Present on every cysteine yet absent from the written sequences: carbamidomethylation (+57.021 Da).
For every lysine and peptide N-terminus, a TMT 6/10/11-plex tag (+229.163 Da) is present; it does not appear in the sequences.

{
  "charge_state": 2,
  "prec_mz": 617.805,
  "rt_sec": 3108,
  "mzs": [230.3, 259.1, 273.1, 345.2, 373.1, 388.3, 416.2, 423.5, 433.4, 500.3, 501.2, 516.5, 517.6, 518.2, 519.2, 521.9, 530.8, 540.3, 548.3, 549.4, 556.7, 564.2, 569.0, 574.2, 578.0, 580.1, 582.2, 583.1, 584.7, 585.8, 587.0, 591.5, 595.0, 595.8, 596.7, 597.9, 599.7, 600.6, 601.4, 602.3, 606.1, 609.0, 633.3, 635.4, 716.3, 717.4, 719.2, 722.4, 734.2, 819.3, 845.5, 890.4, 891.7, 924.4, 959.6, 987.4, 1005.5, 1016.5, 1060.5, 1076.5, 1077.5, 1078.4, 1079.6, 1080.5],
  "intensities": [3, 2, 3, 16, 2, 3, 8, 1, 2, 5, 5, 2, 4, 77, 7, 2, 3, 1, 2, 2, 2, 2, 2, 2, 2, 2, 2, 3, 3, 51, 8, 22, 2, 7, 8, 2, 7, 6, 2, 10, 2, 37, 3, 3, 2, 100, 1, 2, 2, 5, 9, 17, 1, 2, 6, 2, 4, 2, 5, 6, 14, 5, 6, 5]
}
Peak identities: 518.2: y(4) | 633.3: y(5) +D | 890.4: y(7) +AW | 345.2: b(1) +D | 416.2: b(2) +A | 602.3: b(3) +W | 717.4: b(4) +D | 845.5: b(5) +Q | 959.6: b(6) +N | 1060.5: b(7) +T | 259.1: y(2)-NH3 | 500.3: y(4)-H2O | 388.3: a(2) | 609.0: p-H2O^2+ | 519.2: y(4) 13C
Likeliest peptide: DAWDQNTR
Confidence in the match: firm
Modified residues: only the fixed ones; Formula: C49[13C]4H80N15[15N]O18; Calculated monoisotopic mass: 1233.5941 Da; Bonds covered: 7 of 7; Source protein: Radial spoke protein 11 (PAPYR_3325, A0ABQ8UMA9); Position in protein: 20-27; Taxon: Paratrimastix pyriformis; Order not fixed by the main ion series: none

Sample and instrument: Biological source: Paratrimastix pyriformis. Conditions of this sample: material: cells; tmt channels: differential centrifugation subcellular fractions (LOPIT). The proteins were cleaved with trypsin. Which instrument and fragmentation? Orbitrap Fusion and CID. Low-resolution MS/MS; allow 0.5 m/z on fragment masses.